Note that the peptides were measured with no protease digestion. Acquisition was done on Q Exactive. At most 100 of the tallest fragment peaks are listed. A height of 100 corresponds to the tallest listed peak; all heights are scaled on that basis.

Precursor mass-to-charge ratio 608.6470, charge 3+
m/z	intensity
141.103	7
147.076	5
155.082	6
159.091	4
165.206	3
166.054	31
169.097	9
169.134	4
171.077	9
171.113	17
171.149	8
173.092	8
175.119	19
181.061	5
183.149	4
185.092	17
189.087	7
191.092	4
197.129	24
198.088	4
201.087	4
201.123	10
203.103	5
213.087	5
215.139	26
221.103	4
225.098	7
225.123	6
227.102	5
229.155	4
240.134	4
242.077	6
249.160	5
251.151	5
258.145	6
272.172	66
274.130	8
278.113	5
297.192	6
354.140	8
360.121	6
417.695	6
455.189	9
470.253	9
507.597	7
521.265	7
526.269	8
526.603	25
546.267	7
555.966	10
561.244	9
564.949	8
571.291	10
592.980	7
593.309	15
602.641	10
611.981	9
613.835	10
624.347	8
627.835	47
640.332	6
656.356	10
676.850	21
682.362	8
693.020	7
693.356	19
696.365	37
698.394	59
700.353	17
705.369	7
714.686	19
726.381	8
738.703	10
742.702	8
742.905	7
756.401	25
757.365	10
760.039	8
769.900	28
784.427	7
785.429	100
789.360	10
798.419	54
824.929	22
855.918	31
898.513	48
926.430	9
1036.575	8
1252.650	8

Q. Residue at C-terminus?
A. R = arginine.

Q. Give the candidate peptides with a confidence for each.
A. LGDSVTTDHISPAGNIAR
Assignment confidence: firm

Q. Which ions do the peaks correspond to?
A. 171.113 -> b2, 175.119 -> y1, 258.145 -> a3, 354.140 -> int. TDH, 455.189 -> int. TTDH, 602.641 -> prec-18^3, 676.850 -> y13^2, 698.394 -> y7, 726.381 -> y14^2, 769.900 -> y15^2, 785.429 -> y8, 789.360 -> b8, 855.918 -> y17^2, 898.513 -> y9, 926.430 -> b9

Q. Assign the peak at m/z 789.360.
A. The ion observed at m/z 789.360 is b8. It represents the first 8 residues (LGDSVTTD), charge 1+.